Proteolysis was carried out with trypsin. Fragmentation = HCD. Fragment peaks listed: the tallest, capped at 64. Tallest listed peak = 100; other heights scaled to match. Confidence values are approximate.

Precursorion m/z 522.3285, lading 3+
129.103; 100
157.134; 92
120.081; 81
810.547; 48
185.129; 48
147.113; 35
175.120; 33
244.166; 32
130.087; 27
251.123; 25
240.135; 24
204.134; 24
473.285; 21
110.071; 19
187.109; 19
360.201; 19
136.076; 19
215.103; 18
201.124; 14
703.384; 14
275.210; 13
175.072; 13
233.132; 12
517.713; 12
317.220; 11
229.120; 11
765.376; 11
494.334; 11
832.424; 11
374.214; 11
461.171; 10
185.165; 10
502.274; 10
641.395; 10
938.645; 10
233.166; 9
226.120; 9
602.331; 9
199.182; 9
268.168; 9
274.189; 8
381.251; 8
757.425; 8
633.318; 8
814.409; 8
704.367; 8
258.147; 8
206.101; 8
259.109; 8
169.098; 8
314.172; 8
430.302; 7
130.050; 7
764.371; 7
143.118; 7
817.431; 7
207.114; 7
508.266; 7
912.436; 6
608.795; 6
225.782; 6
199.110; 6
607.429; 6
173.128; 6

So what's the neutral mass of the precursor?
1563.964 Da, obtained as 3 × (m/z − 1.00728).

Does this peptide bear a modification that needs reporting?
No reportable modification.

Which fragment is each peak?
147.113 [y1]; 204.134 [y2]; 317.220 [y3]; 430.302 [y4]; 810.547 [y8]; 938.645 [y9]; 641.395 [y12²⁺]; 185.129 [b2]; 129.103 [y1-H2O]; 130.087 [y1-NH3]; 187.109 [y2-NH3]; 157.134 [a2]; 268.168 [int. PGL]; 314.172 [int. VDV]; 381.251 [int. PGLL]; 494.334 [int. PGLLL]

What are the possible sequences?
ALVDVEKPGLLLLGK 0.99

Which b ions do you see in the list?
b2.

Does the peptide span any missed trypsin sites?
Zero.